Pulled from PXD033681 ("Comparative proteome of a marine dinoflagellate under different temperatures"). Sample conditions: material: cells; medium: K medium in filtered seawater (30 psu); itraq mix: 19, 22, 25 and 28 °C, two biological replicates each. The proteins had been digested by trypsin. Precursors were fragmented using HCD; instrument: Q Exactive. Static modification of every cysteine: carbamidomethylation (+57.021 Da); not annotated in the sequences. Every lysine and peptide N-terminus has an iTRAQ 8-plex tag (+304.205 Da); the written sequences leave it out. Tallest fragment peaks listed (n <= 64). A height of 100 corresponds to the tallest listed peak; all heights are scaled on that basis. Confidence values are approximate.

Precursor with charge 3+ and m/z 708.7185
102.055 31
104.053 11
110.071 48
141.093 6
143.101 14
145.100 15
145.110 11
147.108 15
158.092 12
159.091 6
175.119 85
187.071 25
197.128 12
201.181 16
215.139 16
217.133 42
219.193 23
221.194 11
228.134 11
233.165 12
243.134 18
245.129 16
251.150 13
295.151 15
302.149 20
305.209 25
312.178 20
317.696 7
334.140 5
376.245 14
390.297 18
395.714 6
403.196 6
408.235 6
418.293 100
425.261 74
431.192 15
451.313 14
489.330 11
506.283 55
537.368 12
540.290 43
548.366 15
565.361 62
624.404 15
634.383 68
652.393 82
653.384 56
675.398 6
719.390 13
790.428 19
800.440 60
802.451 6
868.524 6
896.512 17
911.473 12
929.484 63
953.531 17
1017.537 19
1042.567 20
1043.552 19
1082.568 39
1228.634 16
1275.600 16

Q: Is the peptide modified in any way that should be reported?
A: No, nothing to report.

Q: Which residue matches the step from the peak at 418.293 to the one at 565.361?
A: A gap of 147.068 fits phenylalanine (F), residue mass 147.068.

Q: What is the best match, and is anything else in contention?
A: LFSPFGEIEFIDLHR
Probability correct: 99%

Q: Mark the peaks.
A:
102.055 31 Imm-E
104.053 11 n/a
110.071 48 Imm-H
141.093 6 n/a
143.101 14 n/a
145.100 15 n/a
145.110 11 n/a
147.108 15 n/a
158.092 12 y1-NH3+
159.091 6 n/a
175.119 85 y1+
187.071 25 internal GE
197.128 12 n/a
201.181 16 n/a
215.139 16 internal EI-CO
217.133 42 internal PF-CO
219.193 23 n/a
221.194 11 n/a
228.134 11 n/a
233.165 12 n/a
243.134 18 internal EI
245.129 16 internal PF
251.150 13 internal LH
295.151 15 y2-NH3+
302.149 20 internal PFG
305.209 25 n/a
312.178 20 y2+
317.696 7 n/a
334.140 5 internal FGE
376.245 14 n/a
390.297 18 a1+
395.714 6 n/a
403.196 6 n/a
408.235 6 y3-NH3+
418.293 100 b1+
425.261 74 y3+
431.192 15 internal PFGE
451.313 14 n/a
489.330 11 n/a
506.283 55 n/a
537.368 12 a2+
540.290 43 y4+
548.366 15 n/a
565.361 62 b2+
624.404 15 a3+
634.383 68 b3-H2O+
652.393 82 b3+
653.384 56 y5+
675.398 6 n/a
719.390 13 n/a
790.428 19 n/a
800.440 60 y6+
802.451 6 n/a
868.524 6 a5+
896.512 17 b5+
911.473 12 y7-H2O+
929.484 63 y7+
953.531 17 b6+
1017.537 19 n/a
1042.567 20 y8+
1043.552 19 n/a
1082.568 39 b7+
1228.634 16 y10+
1275.600 16 n/a